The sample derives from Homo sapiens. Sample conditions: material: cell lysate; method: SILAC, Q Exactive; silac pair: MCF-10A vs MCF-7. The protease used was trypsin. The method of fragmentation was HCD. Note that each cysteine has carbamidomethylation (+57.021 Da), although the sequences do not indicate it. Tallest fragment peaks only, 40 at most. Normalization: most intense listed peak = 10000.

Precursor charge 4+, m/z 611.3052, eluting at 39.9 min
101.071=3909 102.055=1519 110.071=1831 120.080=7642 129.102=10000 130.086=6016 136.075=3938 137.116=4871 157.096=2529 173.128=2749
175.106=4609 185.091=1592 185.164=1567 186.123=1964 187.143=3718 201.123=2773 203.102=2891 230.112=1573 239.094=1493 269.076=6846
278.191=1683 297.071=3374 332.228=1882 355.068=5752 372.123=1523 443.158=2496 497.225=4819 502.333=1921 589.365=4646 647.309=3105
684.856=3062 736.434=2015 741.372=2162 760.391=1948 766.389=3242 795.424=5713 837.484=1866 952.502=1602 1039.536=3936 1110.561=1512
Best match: TTQETIDKTAN[Deamidated]QASDTFSGIGKK
Probability: 0.30
Also possible: TTQ[Deamidated]ETIDKTANQASDTFSGIGKK, probability 0.20; TTQETIDKTANQASDTFSGIGKK picked at isotope +1, probability 0.20; TTQETIDKTANQ[Deamidated]ASDTFSGIGKK, probability 0.15
Labelled peaks (top candidate):
101.071=3909[Imm-Q] 102.055=1519[Imm-E] 110.071=1831[unassigned] 120.080=7642[Imm-F] 129.102=10000[y_1-H2O] 130.086=6016[y_1-NH3] 136.075=3938[unassigned] 137.116=4871[unassigned] 157.096=2529[unassigned] 173.128=2749[unassigned]
175.106=4609[a_2] 185.091=1592[b_2-H2O] 185.164=1567[unassigned] 186.123=1964[unassigned] 187.143=3718[unassigned] 201.123=2773[unassigned] 203.102=2891[b_2] 230.112=1573[unassigned] 239.094=1493[unassigned] 269.076=6846[unassigned]
278.191=1683[unassigned] 297.071=3374[unassigned] 332.228=1882[y_3] 355.068=5752[unassigned] 372.123=1523[unassigned] 443.158=2496[unassigned] 497.225=4819[unassigned] 502.333=1921[y_5] 589.365=4646[y_6] 647.309=3105[unassigned]
684.856=3062[unassigned] 736.434=2015[y_7] 741.372=2162[unassigned] 760.391=1948[unassigned] 766.389=3242[unassigned] 795.424=5713[unassigned] 837.484=1866[y_8] 952.502=1602[y_9] 1039.536=3936[y_10] 1110.561=1512[y_11]